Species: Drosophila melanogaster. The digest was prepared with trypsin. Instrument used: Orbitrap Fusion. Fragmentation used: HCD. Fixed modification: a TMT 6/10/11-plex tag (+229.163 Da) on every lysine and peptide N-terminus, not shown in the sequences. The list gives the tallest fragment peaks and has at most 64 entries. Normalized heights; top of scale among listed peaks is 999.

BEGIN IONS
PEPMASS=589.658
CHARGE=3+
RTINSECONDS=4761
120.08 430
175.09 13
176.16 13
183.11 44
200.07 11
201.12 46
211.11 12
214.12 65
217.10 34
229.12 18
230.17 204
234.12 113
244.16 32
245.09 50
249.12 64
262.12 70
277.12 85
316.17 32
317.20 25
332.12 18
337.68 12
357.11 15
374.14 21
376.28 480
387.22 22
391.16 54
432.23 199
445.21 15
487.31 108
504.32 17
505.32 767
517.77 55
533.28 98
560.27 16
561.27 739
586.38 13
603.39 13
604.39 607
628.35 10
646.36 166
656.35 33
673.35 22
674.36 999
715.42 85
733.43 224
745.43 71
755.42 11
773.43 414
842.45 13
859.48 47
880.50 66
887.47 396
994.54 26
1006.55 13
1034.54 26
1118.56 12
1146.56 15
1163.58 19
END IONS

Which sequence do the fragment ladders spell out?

Taking the precursor at m/z 589.658 with its charge of 3+, we get a neutral mass of 1765.952 Da.

y ions in order from the C-terminus, measured from water plus a proton (19.018):
y1 376.28: +357.26 = K(+229.16)
y2 505.32: +129.04 = E
y3 604.39: +99.07 = V
y4 733.43: +129.04 = E
y5 880.50: +147.07 = F
y6 994.54: +114.04 = N
The last y ion falls 772.42 short of MH+, which corresponds to a gap (residues unknown)

b series, N-terminal residue first, counted from a proton (1.007):
b1 317.20: +316.19 = S with the terminal +229.16
b2 432.23: +115.03 = D
b3 561.27: +129.04 = E
b4 674.36: +113.09 = L/I
b5 773.43: +99.07 = V
b6 887.47: +114.04 = N
b7 1034.54: +147.07 = F
b8 1163.58: +129.04 = E
From the last b ion to the whole peptide (MH+ - H2O): 585.37 = a gap (residues unknown)

SDELVNFEVEK is the matched peptide, and its calculated mass is 1765.950 Da. The ladders do not distinguish L from I.

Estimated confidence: very strong, 99%
Explained peaks:
mz,ion
120.08,imm(F)
201.12,internal EV-CO
211.11,internal EV-H2O
214.12,internal VN
229.12,internal EV
230.17,cleaved tag
234.12,internal NF-CO
244.16,y(2)-H2O^2
249.12,internal FE-CO
262.12,internal NF
277.12,internal FE
317.20,b(1)
376.28,y(1)
391.16,internal NFE
432.23,b(2)
487.31,y(2)-H2O
505.32,y(2)
533.28,a(3)
561.27,b(3)
586.38,y(3)-H2O
604.39,y(3)
646.36,a(4)
656.35,b(4)-H2O
674.36,b(4)
715.42,y(4)-H2O
733.43,y(4)
745.43,a(5)
755.42,b(5)-H2O
773.43,b(5)
859.48,a(6)
880.50,y(5)
887.47,b(6)
994.54,y(6)
1006.55,a(7)
1034.54,b(7)
1146.56,b(8)-NH3
1163.58,b(8)